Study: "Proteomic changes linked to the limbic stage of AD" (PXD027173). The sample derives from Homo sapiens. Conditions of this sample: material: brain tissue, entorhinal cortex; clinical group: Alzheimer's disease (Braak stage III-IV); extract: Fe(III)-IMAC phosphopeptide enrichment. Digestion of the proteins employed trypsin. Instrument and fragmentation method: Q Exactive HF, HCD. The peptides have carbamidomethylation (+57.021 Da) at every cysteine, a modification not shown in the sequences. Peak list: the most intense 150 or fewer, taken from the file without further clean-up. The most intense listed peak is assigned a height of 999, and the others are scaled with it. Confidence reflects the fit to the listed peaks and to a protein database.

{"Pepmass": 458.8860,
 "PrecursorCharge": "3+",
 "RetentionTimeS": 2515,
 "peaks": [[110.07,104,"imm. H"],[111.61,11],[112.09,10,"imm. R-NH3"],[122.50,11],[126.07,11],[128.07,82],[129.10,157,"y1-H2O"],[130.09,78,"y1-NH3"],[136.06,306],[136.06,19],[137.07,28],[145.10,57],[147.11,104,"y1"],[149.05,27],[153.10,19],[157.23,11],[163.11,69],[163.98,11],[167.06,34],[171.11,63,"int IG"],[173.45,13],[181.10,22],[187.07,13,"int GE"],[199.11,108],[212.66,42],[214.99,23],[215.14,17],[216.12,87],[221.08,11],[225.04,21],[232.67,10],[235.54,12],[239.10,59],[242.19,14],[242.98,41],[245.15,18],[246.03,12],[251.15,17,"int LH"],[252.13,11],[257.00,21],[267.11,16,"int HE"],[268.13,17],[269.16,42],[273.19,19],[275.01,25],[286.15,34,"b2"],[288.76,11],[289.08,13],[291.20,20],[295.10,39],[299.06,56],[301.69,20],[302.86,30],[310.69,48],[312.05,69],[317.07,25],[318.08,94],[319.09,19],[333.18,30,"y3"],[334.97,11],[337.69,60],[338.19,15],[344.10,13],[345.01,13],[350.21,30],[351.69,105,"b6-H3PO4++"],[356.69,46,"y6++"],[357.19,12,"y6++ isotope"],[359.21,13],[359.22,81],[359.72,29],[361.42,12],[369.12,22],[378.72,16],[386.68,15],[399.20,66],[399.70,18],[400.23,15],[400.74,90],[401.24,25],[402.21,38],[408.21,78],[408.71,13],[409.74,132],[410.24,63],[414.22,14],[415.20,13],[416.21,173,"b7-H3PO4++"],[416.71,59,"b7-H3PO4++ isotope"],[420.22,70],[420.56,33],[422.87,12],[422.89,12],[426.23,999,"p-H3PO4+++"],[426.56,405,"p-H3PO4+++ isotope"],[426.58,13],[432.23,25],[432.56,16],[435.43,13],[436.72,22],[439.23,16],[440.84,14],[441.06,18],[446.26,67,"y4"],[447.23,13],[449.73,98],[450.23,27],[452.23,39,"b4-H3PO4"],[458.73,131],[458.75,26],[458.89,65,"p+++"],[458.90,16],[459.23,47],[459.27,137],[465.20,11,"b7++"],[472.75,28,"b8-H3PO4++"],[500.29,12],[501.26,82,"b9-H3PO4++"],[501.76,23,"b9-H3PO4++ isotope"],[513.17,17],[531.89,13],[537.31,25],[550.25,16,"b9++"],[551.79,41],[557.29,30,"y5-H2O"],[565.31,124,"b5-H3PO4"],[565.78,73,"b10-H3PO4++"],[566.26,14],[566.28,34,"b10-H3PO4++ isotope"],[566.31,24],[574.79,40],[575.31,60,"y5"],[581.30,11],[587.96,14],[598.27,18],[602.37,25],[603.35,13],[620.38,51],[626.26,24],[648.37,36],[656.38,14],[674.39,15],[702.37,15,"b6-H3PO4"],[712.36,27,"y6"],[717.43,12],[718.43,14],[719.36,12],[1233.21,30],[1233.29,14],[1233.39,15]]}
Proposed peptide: REPS(ph)LHEIGEK - 99%
Elemental formula: C55H92N17O22P | Calculated monoisotopic mass: 1373.6340 Da | Error: +1.5 ppm | Intensity explained: 44% | Source protein: Fibroblast growth factor 12 (FGF12, P61328) | Protein positions: 209-219 | Species: Homo sapiens | Precursor neutral mass: 1373.636 Da | Order taken from the database: R1-E2, P3-L5